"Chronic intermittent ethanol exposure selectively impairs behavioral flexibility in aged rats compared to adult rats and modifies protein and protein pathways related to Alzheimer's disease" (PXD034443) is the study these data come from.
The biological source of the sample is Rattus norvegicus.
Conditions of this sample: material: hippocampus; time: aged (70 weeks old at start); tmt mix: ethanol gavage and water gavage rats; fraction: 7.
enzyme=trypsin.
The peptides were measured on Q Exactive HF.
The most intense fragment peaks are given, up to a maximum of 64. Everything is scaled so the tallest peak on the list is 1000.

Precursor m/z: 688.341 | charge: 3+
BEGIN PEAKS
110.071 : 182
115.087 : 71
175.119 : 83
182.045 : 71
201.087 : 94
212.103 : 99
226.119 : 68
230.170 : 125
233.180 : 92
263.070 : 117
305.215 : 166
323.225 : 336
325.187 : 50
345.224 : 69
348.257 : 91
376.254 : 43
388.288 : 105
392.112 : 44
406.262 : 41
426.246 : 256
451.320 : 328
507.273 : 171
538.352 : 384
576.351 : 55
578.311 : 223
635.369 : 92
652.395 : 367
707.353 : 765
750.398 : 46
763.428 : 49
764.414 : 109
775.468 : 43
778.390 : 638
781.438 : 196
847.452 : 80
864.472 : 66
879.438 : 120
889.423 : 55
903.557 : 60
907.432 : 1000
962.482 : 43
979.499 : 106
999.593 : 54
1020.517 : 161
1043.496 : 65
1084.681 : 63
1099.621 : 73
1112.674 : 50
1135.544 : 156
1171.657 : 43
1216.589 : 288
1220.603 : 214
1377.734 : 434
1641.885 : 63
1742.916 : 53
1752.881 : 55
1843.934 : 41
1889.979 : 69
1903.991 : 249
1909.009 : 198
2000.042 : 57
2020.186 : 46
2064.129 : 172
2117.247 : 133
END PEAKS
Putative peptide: (tmtpro)-SDAEAEIDM(ox)ENSK(tmtpro)
Estimated confidence: 99%
Close rivals: nothing close
Elemental formula: C72[13C]14H141N17[15N]4O34S; Theoretical neutral mass: 2062.0022 Da; Backbone bonds with an ion: 11 of 12; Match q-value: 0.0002; Source protein: Talin 2 (Tln2, D3ZA84); Protein positions: 847-859; Measured neutral mass: 2062.001 Da; Order taken from the database: S1-D2
Identified fragments:
BEGIN PEAKS
110.071 : 182 <?>
115.087 : 71 <?>
175.119 : 83 <?>
182.045 : 71 <?>
201.087 : 94 <internal-AE>
212.103 : 99 <?>
226.119 : 68 <?>
230.170 : 125 <?>
233.180 : 92 <?>
263.070 : 117 <internal-DM(ox)>
305.215 : 166 <intact tag>
323.225 : 336 <?>
325.187 : 50 <?>
345.224 : 69 <?>
348.257 : 91 <?>
376.254 : 43 <?>
388.288 : 105 <?>
392.112 : 44 <internal-DM(ox)E>
406.262 : 41 <?>
426.246 : 256 <?>
451.320 : 328 <y1>
507.273 : 171 <b2>
538.352 : 384 <y2>
576.351 : 55 <?>
578.311 : 223 <b3>
635.369 : 92 <y3-17>
652.395 : 367 <y3>
707.353 : 765 <b4>
750.398 : 46 <a5>
763.428 : 49 <y4-18>
764.414 : 109 <y4-17>
775.468 : 43 <?>
778.390 : 638 <b5>
781.438 : 196 <y4>
847.452 : 80 <?>
864.472 : 66 <y5-64>
879.438 : 120 <a6>
889.423 : 55 <b6-18>
903.557 : 60 <?>
907.432 : 1000 <b6>
962.482 : 43 <?>
979.499 : 106 <y6-64>
999.593 : 54 <?>
1020.517 : 161 <b7>
1043.496 : 65 <y6>
1084.681 : 63 <?>
1099.621 : 73 <?>
1112.674 : 50 <?>
1135.544 : 156 <b8>
1171.657 : 43 <?>
1216.589 : 288 <?>
1220.603 : 214 <?>
1377.734 : 434 <?>
1641.885 : 63 <?>
1742.916 : 53 <?>
1752.881 : 55 <?>
1843.934 : 41 <?>
1889.979 : 69 <?>
1903.991 : 249 <?>
1909.009 : 198 <?>
2000.042 : 57 <?>
2020.186 : 46 <?>
2064.129 : 172 <?>
2117.247 : 133 <?>
END PEAKS